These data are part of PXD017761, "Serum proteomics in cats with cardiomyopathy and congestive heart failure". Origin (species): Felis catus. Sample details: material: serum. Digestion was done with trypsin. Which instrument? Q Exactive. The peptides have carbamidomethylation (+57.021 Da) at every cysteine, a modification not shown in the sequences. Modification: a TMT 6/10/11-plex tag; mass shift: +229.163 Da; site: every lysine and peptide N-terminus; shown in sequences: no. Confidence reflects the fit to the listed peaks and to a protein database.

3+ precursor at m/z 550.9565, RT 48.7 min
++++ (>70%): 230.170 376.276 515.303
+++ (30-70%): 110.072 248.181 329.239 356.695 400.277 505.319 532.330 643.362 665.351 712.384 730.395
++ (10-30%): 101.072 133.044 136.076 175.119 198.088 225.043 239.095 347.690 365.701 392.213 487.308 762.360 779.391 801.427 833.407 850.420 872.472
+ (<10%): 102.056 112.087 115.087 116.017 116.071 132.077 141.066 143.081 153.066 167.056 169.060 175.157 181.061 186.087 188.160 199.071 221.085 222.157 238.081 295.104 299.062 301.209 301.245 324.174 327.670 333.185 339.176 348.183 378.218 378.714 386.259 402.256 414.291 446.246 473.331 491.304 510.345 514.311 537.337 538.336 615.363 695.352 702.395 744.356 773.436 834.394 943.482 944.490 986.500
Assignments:
376.276  y1
505.319  y2
665.351  y3
779.391  y4
850.420  y5
329.239  b1
400.277  b2
515.303  b3
643.362  b4
730.395  b5
801.427  b6
872.472  b7
986.500  b8
324.174  y3-18^2
762.360  y4-17
833.407  y5-17
712.384  b5-18
301.245  a1
487.308  a3
615.363  a4
702.395  a5
773.436  a6
115.087  int. AA-28
143.081  int. AA
186.087  int. AN
101.072  imm(Q)
102.056  imm(E)
133.044  imm(C(cam))
230.170  tag ion
Proposed peptide: VADQSAANCEK
Probability correct: 0.99
Could also be: nothing close
Formula: C62[13C]8H117N17[15N]2O24S
Intensity explained: 64%
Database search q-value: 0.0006
Source protein: Albumin (ALB, P49064)
Taxon: Felis catus
Measured neutral mass: 1649.848 Da
Cleavage: one end was not made by the enzyme